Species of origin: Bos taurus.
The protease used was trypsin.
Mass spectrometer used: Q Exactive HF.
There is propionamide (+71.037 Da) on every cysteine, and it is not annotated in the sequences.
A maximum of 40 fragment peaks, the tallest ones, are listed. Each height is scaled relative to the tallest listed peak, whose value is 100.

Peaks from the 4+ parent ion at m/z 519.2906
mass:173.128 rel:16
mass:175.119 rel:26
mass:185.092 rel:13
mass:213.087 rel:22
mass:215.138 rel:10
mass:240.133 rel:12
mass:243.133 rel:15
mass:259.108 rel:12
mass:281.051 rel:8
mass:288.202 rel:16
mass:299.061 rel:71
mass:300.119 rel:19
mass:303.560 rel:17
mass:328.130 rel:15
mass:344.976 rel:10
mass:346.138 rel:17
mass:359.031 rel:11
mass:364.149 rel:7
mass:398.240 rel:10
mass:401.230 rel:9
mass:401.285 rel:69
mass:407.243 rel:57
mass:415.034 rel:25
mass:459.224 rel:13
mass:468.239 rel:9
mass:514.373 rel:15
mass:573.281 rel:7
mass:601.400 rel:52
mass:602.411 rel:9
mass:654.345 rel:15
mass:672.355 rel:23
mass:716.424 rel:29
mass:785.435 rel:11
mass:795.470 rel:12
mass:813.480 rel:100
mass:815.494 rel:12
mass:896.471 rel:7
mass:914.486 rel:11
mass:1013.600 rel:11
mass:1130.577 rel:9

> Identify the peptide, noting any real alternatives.
EKLDSVIEFSIPDSLLIR [firm, 99%]

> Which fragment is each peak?
175.119 y1; 288.202 y2; 401.285 y3; 514.373 y4; 601.400 y5; 716.424 y6; 813.480 y7; 407.243 y7²⁺; 1013.600 y9; 573.281 b5; 672.355 b6; 785.435 b7; 914.486 b8; 795.470 y7-H2O; 398.240 y7-H2O²⁺; 240.133 b2-H2O; 468.239 b4-H2O; 654.345 b6-H2O; 896.471 b8-H2O; 1130.577 b10-H2O; 185.092 internal-PD-CO; 213.087 internal-PD; 215.138 internal-IE-CO; 243.133 internal-IE; 300.119 internal-PDS; 346.138 internal-EFS-H2O; 364.149 internal-EFS

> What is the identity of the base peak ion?
The m/z 813.480 peak is y7, meaning the last 7 residues (PDSLLIR), charge 1+.

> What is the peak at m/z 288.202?
Assignment for m/z 288.202: y2, i.e. the last 2 residues (IR), charge 1+.

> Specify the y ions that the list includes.
y1, y2, y3, y4, y5, y6, y7 and y9.